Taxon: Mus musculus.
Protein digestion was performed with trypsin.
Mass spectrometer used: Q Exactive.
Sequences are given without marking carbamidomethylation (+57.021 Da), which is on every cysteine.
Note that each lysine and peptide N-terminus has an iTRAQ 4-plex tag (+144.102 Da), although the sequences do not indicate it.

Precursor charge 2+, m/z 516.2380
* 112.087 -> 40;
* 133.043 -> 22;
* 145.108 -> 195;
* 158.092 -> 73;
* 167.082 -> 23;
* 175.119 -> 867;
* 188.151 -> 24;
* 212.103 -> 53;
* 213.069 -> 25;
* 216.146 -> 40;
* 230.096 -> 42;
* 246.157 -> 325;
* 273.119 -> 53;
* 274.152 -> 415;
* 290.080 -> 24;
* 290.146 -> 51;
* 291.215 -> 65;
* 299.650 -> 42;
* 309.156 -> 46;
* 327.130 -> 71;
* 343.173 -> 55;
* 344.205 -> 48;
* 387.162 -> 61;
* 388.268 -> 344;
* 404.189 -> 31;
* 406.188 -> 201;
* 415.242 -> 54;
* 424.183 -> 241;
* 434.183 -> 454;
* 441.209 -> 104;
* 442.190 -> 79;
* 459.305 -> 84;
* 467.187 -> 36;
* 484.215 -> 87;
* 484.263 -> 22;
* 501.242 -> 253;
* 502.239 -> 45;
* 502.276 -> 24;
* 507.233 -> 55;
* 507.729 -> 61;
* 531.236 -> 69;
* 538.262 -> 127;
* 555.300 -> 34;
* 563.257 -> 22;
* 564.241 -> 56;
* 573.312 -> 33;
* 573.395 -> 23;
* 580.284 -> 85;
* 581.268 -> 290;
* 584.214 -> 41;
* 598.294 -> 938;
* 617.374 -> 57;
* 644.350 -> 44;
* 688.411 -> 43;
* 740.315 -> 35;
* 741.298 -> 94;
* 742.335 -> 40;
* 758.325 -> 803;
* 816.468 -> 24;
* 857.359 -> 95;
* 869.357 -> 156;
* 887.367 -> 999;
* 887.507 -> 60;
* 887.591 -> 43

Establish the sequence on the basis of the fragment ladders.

The precursor at m/z 516.2380 with charge 2+ has a neutral mass of 1030.461 Da.

The y series is read from the C-terminus and starts from water plus a proton (19.018):
y1 175.119: +156.101 = R
y2 290.146: +115.027 = D
y3 404.189: +114.043 = N
y4 501.242: +97.053 = P
y5 598.294: +97.052 = P
y6 758.325: +160.031 = C(+57.02)
Between the last y ion and the whole peptide (MH+): 273.14 = E with the terminal +144.10

b series | from N-terminus | start H+ (1.007):
b1 274.152: +273.145 = E with the terminal +144.10
b2 434.183: +160.031 = C(+57.02)
b3 531.236: +97.053 = P
b5 742.335: +211.099 = a gap that may be N + P (this step gives no order)
b6 857.359: +115.024 = D
Beyond the last b ion, up to the whole peptide (MH+, less water): 156.10 = R

So the match is ECPPNDR, and its mass works out to 1030.462 Da.

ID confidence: 0.99
Matched peaks: 598.29 -> y5+, 175.12 -> y1+, 758.33 -> y6+, 434.18 -> b2+, 274.15 -> b1+, 246.16 -> a1+, 581.27 -> y5-NH3+, 501.24 -> y4+, 424.18 -> internal-PPND, 406.19 -> a2+, 145.11 -> tag ion, 857.36 -> b6+, 741.30 -> y6-NH3+, 484.22 -> y4-NH3+, 580.28 -> y5-H2O+, 158.09 -> y1-NH3+, 327.13 -> internal-PND, 531.24 -> b3+, 387.16 -> y3-NH3+, 507.73 -> p-NH3++, 507.23 -> p-H2O++, 273.12 -> y2-NH3+, 212.10 -> internal-PN, 290.15 -> y2+, 309.16 -> internal-PPN, 299.65 -> y5++, 112.09 -> R-NH3 immonium, 742.34 -> b5+, 740.32 -> y6-H2O+, 404.19 -> y3+, 133.04 -> C(cam) immonium